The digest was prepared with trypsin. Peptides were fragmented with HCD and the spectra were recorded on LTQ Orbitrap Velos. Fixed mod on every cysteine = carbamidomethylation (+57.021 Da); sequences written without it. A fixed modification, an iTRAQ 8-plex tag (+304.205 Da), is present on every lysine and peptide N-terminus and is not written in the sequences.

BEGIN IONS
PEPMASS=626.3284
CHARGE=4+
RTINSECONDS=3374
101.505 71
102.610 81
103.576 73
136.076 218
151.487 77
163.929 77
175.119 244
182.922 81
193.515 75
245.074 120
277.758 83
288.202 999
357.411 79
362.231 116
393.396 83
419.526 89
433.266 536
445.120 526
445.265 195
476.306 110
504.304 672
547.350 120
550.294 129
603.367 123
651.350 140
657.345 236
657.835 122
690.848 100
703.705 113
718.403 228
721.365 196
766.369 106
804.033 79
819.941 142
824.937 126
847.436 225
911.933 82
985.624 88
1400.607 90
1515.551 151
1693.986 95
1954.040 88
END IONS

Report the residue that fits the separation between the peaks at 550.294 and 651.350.
They sit 101.056 apart, and that matches threonine (T) (residue mass 101.048).

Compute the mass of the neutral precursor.
2501.284 Da, the result of (m/z minus 1.00728) times 4.

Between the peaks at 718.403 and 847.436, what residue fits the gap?
The peaks are 129.033 apart, matching glutamate (E) with residue mass 129.043.

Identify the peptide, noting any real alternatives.
GAAVDEYFRQPVVDTFDIR [secure, 99%]

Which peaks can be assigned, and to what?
{"y2": 288.202, "b3": 504.304, "b2": 433.266, "y1": 175.119, "b9++": 657.345, "b5": 718.403, "b6": 847.436, "imm. Y": 136.076, "b10++": 721.365, "y5": 651.350, "y4": 550.294, "b4": 603.367, "b9++ isotope": 657.835, "internal DE": 245.074, "b1": 362.231, "a3": 476.306, "y6": 766.369}

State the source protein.
Histone-arginine methyltransferase CARM1 (Carm1, Q4AE70, Rattus norvegicus), residues 329 to 347.

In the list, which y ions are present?
y1, y2, y4, y5 and y6.

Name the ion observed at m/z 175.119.
The signal at m/z 175.119 is annotated y1: the last residue (R), charge 1+.

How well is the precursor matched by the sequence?
The calculated m/z comes out at 626.3287, for an error of -0.5 ppm.